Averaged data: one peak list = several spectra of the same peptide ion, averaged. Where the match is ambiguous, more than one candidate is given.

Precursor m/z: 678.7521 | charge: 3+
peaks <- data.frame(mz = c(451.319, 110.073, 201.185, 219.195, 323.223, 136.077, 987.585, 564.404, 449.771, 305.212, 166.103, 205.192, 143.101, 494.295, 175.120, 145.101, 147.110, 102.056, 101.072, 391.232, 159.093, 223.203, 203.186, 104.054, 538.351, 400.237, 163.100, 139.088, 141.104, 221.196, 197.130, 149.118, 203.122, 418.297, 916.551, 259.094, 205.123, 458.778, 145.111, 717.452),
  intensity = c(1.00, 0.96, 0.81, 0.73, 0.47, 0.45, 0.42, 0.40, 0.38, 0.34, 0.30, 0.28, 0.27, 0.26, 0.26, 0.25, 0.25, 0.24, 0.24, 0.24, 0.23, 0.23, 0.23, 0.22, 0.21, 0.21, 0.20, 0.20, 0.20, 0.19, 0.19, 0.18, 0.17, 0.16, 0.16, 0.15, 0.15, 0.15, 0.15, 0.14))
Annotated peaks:
102.06 imm. E
305.21 intact tag
451.32 y(1)
458.78 y(6)-H2O^2
564.40 y(2)
916.55 b(6)
987.59 b(7)
ID: [iTRAQ8plex]-PVNTTVAIAAEVLK[iTRAQ8plex] [very likely, 90%]
Chemical formula: C78[13C]14H160N22[15N]2O26
Matched intensity: 22%
Backbone bonds with an ion: 4 of 13
Protein match: Malate dehydrogenase (mdh, P61889)
Protein positions: 120-133
Organism: Escherichia coli
Order not fixed by the main ion series: P1-V6, I8-V12

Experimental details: Sample species: Escherichia coli. The technique used to fragment the peptides was HCD.